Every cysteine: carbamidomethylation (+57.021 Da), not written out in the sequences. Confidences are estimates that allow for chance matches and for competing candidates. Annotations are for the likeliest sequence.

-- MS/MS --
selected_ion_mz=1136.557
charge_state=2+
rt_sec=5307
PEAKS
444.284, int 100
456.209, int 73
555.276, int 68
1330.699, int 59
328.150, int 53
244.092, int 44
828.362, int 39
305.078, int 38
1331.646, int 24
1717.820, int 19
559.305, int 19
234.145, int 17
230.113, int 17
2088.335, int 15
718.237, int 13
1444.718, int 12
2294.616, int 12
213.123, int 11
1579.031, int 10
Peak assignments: {"y2": 234.145, "y4": 444.284, "y5": 559.305, "y12": 1331.646, "y13": 1444.718, "y16": 1717.820, "b2": 213.123, "b3": 328.150, "b4": 456.209, "b5": 555.276, "b8": 828.362, "internal DQ": 244.092}
Peptide: (+27.99)-IADQVSDAILDACLAEDPLSK, probability 40%
Measured neutral mass: 2271.099 Da

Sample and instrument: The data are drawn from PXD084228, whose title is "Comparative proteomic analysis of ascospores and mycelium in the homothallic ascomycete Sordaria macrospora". This sample is of Sordaria macrospora origin. Experimental condition: genotype: wild type; medium: SWG medium. The protease here was trypsin. Spectra from Q Exactive HF, fragmentation method HCD.